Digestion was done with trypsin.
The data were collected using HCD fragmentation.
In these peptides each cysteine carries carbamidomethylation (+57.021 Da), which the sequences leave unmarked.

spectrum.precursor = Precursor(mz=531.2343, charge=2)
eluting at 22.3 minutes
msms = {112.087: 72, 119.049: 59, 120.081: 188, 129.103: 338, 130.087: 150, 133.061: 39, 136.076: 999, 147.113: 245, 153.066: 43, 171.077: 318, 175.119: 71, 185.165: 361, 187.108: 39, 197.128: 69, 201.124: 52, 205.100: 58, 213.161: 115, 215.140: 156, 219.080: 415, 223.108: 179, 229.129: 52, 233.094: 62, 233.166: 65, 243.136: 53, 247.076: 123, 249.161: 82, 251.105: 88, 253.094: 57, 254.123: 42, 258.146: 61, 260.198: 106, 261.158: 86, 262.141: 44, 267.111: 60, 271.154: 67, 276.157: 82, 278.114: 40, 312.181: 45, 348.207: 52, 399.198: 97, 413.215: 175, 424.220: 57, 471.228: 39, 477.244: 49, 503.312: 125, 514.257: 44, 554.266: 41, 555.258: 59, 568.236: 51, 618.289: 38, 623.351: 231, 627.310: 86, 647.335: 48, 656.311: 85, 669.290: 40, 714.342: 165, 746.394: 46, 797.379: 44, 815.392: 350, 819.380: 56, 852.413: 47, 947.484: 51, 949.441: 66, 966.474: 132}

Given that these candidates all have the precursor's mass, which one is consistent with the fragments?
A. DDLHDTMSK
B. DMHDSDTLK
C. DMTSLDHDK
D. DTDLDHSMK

Chosen: C (DMTSLDHDK).

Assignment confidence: 0.99
Matched peaks: 147.113 y1 | 262.141 y2 | 399.198 y3 | 627.310 y5 | 714.342 y6 | 815.392 y7 | 247.076 b2 | 129.103 y1-H2O | 130.087 y1-NH3 | 797.379 y7-H2O | 219.080 a2